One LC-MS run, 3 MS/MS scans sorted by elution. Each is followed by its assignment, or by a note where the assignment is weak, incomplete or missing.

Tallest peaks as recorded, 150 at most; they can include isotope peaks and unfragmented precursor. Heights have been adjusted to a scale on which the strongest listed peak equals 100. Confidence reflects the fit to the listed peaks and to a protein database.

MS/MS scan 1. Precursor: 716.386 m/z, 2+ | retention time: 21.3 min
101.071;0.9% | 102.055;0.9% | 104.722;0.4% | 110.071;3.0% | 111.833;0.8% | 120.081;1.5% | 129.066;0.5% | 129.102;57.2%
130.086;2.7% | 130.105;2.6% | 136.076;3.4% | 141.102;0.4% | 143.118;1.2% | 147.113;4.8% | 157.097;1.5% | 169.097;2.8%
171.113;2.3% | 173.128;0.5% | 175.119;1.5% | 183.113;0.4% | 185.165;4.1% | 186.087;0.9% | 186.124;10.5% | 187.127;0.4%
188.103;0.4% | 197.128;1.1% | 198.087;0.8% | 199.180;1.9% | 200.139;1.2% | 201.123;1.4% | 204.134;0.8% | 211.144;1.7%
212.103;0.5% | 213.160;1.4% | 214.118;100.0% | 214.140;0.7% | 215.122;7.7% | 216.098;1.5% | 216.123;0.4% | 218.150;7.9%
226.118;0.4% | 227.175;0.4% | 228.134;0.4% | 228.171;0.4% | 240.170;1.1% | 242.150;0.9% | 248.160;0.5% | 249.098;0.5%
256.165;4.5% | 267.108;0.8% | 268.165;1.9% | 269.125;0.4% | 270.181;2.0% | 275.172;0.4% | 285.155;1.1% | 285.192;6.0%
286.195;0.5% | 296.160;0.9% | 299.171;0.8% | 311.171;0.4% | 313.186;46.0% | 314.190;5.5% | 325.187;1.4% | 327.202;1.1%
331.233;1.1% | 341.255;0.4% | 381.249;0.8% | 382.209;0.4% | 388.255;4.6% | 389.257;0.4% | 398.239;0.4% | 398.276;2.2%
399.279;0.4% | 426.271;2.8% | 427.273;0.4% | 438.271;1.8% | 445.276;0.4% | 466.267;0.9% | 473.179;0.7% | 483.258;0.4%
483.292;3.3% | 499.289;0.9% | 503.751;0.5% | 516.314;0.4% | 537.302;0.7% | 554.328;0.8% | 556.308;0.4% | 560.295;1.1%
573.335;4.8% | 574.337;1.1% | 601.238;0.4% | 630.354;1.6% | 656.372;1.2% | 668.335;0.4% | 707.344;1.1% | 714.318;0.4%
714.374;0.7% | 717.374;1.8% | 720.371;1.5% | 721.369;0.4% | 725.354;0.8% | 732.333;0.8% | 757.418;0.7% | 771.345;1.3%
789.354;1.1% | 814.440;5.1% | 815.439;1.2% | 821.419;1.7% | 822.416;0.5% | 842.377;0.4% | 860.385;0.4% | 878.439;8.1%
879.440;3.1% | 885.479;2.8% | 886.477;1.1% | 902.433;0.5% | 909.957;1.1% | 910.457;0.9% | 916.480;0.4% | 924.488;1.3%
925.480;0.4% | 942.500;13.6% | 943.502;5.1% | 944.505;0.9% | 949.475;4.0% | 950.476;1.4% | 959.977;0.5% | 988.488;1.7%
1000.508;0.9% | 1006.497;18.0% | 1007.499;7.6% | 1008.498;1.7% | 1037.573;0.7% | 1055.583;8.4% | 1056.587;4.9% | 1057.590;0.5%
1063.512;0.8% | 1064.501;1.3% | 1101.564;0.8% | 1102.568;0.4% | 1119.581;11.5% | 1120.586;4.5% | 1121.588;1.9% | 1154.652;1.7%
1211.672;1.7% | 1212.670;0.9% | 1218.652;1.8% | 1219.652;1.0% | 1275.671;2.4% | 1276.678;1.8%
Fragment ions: 147.113 y1 +K, 218.150 y2 +A, 331.233 y3 +I, 388.255 y4 +G, 516.314 y5 +Q, 573.335 y6 +G, 720.371 y7 +M(ox), 821.419 y8 +T, 878.439 y9 +G, 949.475 y10 +A, 1006.497 y11 +G, 503.751 y11 2+, 1119.581 y12 +I, 560.295 y12 2+, 1218.652 y13 +V, 1275.671 y14 +G, 157.097 b1 +(cam)-V, 214.118 b2 +G, 313.186 b3 +V, 426.271 b4 +I, 483.292 b5 +G, 554.328 b6 +A, 130.086 y1-NH3, 200.139 y2-H2O, 201.123 y2-NH3, 499.289 y5-NH3, 556.308 y6-NH3, 656.372 y7-CH4SO, 757.418 y8-CH4SO, 814.440 y9-CH4SO, 885.479 y10-CH4SO, 942.500 y11-CH4SO, 988.488 y11-H2O, 1055.583 y12-CH4SO, 1101.564 y12-H2O, 1154.652 y13-CH4SO, 1211.672 y14-CH4SO, 129.102 a1, 186.124 a2, 285.192 a3, 398.276 a4, 129.066 internal GA, 143.118 internal IG-CO, 171.113 internal IG, 185.165 internal VI-CO, 186.087 internal GQ, 213.160 internal VI, 242.150 internal IGA, 270.181 internal GVI, 299.171 internal QGI, 327.202 internal GVIG, 101.071 imm. Q, 130.105 a1 isotope, 187.127 a2 isotope, 215.122 b2 isotope, 216.123 b2 2nd isotope, 286.195 a3 isotope, 314.190 b3 isotope, 389.257 y4 isotope, 399.279 a4 isotope, 427.273 b4 isotope, 574.337 y6 isotope, 721.369 y7 isotope, 815.439 y9-CH4SO isotope, 822.416 y8 isotope, 879.440 y9 isotope, 886.477 y10-CH4SO isotope, 943.502 y11-CH4SO isotope, 944.505 y11-CH4SO 2nd isotope, 950.476 y10 isotope, 1007.499 y11 isotope, 1008.498 y11 2nd isotope, 1056.587 y12-CH4SO isotope, 1057.590 y12-CH4SO 2nd isotope, 1102.568 y12-H2O isotope, 1120.586 y12 isotope, 1121.588 y12 2nd isotope, 1212.670 y14-CH4SO isotope, 1219.652 y13 isotope, 1276.678 y14 isotope
Best candidate: (cam)-VGVIGAGTM(ox)GQGIAK (0.90)
PTMs: carbamidomethylation on the N-terminus and oxidation on M9
Formula: C60H106N18O20S

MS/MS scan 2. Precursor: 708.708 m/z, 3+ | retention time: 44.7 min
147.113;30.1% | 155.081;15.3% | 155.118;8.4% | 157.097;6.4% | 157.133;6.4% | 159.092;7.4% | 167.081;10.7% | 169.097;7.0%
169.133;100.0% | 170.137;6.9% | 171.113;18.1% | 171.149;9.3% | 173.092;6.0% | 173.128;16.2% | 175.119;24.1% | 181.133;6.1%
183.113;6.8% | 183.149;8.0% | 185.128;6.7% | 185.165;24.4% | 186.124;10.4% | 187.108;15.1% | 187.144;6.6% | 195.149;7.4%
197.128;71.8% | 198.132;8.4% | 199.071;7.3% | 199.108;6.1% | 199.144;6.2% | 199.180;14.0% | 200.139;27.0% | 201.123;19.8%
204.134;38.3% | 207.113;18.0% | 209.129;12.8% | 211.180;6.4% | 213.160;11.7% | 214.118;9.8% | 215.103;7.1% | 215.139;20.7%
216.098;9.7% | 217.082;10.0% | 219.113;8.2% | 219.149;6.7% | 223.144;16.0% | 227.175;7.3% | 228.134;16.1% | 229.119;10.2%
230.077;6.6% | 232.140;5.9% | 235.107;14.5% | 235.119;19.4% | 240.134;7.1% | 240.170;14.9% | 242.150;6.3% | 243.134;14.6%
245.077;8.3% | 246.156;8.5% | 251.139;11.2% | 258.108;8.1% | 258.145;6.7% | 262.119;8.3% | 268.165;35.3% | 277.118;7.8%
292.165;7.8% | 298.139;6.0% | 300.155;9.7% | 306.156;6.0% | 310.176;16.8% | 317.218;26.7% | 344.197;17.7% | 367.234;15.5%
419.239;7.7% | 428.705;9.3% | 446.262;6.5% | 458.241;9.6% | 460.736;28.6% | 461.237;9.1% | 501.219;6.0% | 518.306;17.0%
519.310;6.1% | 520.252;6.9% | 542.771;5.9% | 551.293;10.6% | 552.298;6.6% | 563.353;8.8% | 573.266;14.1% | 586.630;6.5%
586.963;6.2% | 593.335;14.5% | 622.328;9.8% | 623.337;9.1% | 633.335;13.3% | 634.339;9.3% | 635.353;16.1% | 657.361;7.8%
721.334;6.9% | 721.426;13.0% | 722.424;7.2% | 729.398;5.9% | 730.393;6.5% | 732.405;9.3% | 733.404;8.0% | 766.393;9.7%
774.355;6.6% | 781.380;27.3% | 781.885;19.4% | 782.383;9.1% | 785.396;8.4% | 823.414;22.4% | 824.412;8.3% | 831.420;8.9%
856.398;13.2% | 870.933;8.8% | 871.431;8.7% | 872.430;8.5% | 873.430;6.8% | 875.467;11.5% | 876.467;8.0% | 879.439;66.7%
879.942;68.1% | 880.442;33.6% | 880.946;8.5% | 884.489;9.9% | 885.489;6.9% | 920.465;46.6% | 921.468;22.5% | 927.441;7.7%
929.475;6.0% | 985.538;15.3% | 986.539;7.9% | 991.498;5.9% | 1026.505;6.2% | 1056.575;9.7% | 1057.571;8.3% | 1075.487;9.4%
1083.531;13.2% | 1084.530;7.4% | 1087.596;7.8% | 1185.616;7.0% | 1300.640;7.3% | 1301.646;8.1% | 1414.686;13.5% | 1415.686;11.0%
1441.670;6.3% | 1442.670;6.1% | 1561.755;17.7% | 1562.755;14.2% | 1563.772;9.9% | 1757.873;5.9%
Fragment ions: 147.113 y1 +K, 204.134 y2 +G, 317.218 y3 +I, 446.262 y4 +E, 593.335 y5 +F, 721.426 y6 +K, 884.489 y7 +Y, 985.538 y8 +T, 1056.575 y9 +A, 1185.616 y10 +E, 1300.640 y11 +D, 1414.686 y12 +N, 1561.755 y13 +F, 781.380 y13 2+, 1757.873 y15 +PV, 879.439 y15 2+, 586.630 y15 3+, 171.113 b1 +(cam)-L, 268.165 b2 +P, 367.234 b3 +V, 563.353 b5 +PV, 766.393 b13 2+, 186.124 y2-H2O, 187.108 y2-NH3, 870.933 y15-NH3 2+, 920.465 y16-NH3 2+, 831.420 b14-NH3 2+, 240.170 a2, 300.155 internal EIG, 344.197 internal PVF, 458.241 internal PVFN, 573.266 internal PVFND, 586.963 y15 3+ isotope, 722.424 y6 isotope, 781.885 y13 2+ isotope, 782.383 y13 2+ 2nd isotope, 871.431 y15-NH3 2+ isotope, 879.942 y15 2+ isotope, 880.442 y15 2+ 2nd isotope, 880.946 y15 2+ 3rd isotope, 885.489 y7 isotope, 986.539 y8 isotope, 1057.571 y9 isotope, 1301.646 y11 isotope, 1415.686 y12 isotope, 1562.755 y13 isotope
Best candidate: (cam)-LPVPVFNDEATYKFEIGK (0.80); else another sequence or form (0.20)

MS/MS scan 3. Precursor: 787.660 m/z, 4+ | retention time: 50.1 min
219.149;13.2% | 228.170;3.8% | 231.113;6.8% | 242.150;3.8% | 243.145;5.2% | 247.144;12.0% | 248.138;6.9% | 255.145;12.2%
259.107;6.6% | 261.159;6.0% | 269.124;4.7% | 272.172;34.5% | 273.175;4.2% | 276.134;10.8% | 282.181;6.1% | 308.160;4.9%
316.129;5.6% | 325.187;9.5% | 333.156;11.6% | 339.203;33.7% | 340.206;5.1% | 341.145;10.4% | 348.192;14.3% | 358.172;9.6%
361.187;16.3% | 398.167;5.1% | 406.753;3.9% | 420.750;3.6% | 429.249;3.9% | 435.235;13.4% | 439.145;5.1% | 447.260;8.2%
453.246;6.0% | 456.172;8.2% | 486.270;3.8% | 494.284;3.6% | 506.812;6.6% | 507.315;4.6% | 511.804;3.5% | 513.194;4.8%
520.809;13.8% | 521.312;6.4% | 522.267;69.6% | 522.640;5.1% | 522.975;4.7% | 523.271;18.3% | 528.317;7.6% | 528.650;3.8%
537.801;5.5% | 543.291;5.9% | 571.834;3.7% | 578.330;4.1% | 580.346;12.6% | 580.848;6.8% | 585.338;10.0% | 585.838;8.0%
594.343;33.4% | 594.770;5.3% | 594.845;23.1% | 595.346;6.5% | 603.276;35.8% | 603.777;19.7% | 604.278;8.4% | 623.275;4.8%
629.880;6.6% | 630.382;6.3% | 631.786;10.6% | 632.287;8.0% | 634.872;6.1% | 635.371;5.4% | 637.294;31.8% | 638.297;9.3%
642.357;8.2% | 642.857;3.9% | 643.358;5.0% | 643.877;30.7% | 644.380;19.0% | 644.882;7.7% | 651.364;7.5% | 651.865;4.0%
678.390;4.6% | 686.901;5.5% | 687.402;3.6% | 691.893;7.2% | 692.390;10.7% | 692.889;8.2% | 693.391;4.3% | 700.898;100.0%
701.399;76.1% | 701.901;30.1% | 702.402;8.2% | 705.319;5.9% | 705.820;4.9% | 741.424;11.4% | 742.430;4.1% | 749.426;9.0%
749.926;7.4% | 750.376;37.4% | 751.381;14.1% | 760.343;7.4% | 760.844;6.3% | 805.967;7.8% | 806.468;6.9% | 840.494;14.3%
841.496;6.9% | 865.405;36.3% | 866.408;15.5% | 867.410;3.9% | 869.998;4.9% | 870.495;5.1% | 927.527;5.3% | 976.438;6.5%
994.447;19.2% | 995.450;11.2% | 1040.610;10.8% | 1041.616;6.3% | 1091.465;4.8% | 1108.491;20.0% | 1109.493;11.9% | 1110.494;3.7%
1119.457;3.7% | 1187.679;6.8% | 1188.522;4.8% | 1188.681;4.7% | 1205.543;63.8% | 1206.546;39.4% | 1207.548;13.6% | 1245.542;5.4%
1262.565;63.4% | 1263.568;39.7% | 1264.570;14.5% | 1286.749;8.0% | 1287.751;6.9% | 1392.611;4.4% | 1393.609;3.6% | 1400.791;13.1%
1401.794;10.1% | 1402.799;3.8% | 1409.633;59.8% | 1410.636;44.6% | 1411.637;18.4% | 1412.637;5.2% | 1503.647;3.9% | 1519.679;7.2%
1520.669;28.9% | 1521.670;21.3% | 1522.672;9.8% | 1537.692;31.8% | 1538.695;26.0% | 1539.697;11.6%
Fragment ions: 272.172 y2 +PR, 435.235 y3 +Y, 522.267 y4 +S, 637.294 y5 +D, 750.376 y6 +L, 865.405 y7 +D, 994.447 y8 +E, 1108.491 y9 +N, 1205.543 y10 +P, 603.276 y10 2+, 1262.565 y11 +G, 631.786 y11 2+, 1409.633 y12 +F, 705.319 y12 2+, 1537.692 y13 +Q, 243.145 b2 +KN, 358.172 b3 +N(deam), 543.291 b5 +GK, 642.357 b6 +V, 741.424 b7 +V, 840.494 b8 +V, 420.750 b8 2+, 927.527 b9 +S, 1040.610 b10 +I, 520.809 b10 2+, 1187.679 b11 +F, 594.343 b11 2+, 1286.749 b12 +V, 643.877 b12 2+, 1400.791 b13 +N, 700.898 b13 2+, 749.426 b14 2+ +P, 805.967 b15 2+ +I, 869.998 b16 2+ +Q, 255.145 y2-NH3, 976.438 y8-H2O, 1091.465 y9-NH3, 1188.522 y10-NH3, 1245.542 y11-NH3, 623.275 y11-NH3 2+, 1392.611 y12-NH3, 1519.679 y13-H2O, 1520.669 y13-NH3, 760.343 y13-H2O 2+, 341.145 b3-NH3, 398.167 b4-NH3, 511.804 b10-H2O 2+, 585.338 b11-H2O 2+, 634.872 b12-H2O 2+, 691.893 b13-H2O 2+, 692.390 b13-NH3 2+, 219.149 internal FV-CO, 228.170 internal KV, 242.150 internal IQ, 247.144 internal FV, 248.138 internal QF-CO, 261.159 internal IF, 269.124 internal GPN, 276.134 internal QF, 325.187 internal NPI, 333.156 internal QFG, 339.203 internal PIQ, 348.192 internal SIF, 361.187 internal FVN, 447.260 internal VSIF, 453.246 internal NPIQ, 456.172 internal PNED, 486.270 internal PIQF, 273.175 y2 isotope, 340.206 internal PIQ isotope, 521.312 b10 2+ isotope, 523.271 y4 isotope, 585.838 b11-H2O 2+ isotope, 594.845 b11 2+ isotope, 595.346 b11 2+ 2nd isotope, 603.777 y10 2+ isotope, 604.278 y10 2+ 2nd isotope, 632.287 y11 2+ isotope, 635.371 b12-H2O 2+ isotope, 638.297 y5 isotope, 643.358 b6 isotope, 644.380 b12 2+ isotope, 644.882 b12 2+ 2nd isotope, 692.889 b13-NH3 2+ isotope, 693.391 b13-NH3 2+ 2nd isotope, 701.399 b13 2+ isotope, 701.901 b13 2+ 2nd isotope, 702.402 b13 2+ 3rd isotope, 705.820 y12 2+ isotope, 742.430 b7 isotope, 749.926 b14 2+ isotope, 751.381 y6 isotope, 760.844 y13-H2O 2+ isotope, 806.468 b15 2+ isotope, 841.496 b8 isotope, 866.408 y7 isotope, 867.410 y7 2nd isotope, 870.495 b16 2+ isotope, 995.450 y8 isotope, 1041.616 b10 isotope, 1109.493 y9 isotope, 1110.494 y9 2nd isotope, 1188.681 b11 isotope, 1206.546 y10 isotope, 1207.548 y10 2nd isotope, 1263.568 y11 isotope, 1264.570 y11 2nd isotope, 1287.751 b12 isotope, 1393.609 y12-NH3 isotope, 1401.794 b13 isotope, 1402.799 b13 2nd isotope, 1410.636 y12 isotope, 1411.637 y12 2nd isotope, 1412.637 y12 3rd isotope, 1521.670 y13-NH3 isotope, 1522.672 y13-NH3 2nd isotope, 1538.695 y13 isotope, 1539.697 y13 2nd isotope
Best candidate: KNN(deam)GKVVVSIFVNPIQFGPNEDLDSYPR (0.90); else KN(deam)NGKVVVSIFVNPIQFGPNEDLDSYPR (0.05)
PTMs: deamidation on N3
Formula: C142H219N37O44

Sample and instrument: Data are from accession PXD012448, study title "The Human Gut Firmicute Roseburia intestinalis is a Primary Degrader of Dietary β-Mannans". Sampled organism(s): Roseburia intestinalis L1-82. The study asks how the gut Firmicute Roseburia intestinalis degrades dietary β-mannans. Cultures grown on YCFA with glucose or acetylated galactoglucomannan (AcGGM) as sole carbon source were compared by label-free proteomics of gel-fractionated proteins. Protein cleavage by trypsin. Mass spectrometer Q Exactive, fragmentation HCD.